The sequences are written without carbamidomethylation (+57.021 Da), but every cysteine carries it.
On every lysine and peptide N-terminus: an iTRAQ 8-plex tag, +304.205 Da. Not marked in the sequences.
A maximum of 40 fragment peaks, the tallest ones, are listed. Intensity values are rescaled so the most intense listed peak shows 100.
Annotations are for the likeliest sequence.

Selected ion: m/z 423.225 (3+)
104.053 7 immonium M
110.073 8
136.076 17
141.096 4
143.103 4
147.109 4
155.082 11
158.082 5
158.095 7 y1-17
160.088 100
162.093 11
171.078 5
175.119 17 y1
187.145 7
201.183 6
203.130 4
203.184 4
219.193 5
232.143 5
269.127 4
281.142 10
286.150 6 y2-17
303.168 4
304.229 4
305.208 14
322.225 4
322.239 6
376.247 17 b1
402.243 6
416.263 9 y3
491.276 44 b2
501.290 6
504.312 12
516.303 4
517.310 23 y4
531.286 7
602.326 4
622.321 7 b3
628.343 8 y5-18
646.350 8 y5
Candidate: ADMETLQR
Reliability: high
Mods: only the fixed ones; Molecular formula: C45[13C]7H90N15[15N]O18S; Calculated mass: 1266.6545 Da; Intensity explained: 35%; From protein: Threonine--tRNA ligase 1, cytoplasmic (Tars1, Q9D0R2); Protein positions: 288-295; Taxon: Mus musculus; Observed mass: 1266.653 Da; Stretches of unproven order: L6-Q7

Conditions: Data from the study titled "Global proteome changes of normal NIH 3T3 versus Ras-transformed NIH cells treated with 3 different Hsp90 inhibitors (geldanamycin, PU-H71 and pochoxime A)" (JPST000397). Sample source (organism): Mus musculus. An isogenic pair of normal and Ras-transformed NIH-3T3 mouse fibroblasts was used to test how three chemically different Hsp90 inhibitors (geldanamycin, PU-H71, pochoxime A) change the proteome, and whether transformed cells are more sensitive. Cells were treated at IC25 doses or with DMSO for 24 h, and the eight conditions were multiplexed with iTRAQ 8-plex in three biological experiments, each fractionated before LC-MS/MS. Sample conditions: material: cultured fibroblast cells; time: 24 h treatment; medium: DMEM with 10% fetal bovine serum; mixed in run: normal NIH-3T3 and Ras-transformed NIH-3T3 cells treated with vehicle (DMSO), geldanamycin, PU-H71 or pochoxime A. The proteins had been digested by trypsin. MS instrument: TripleTOF 5600.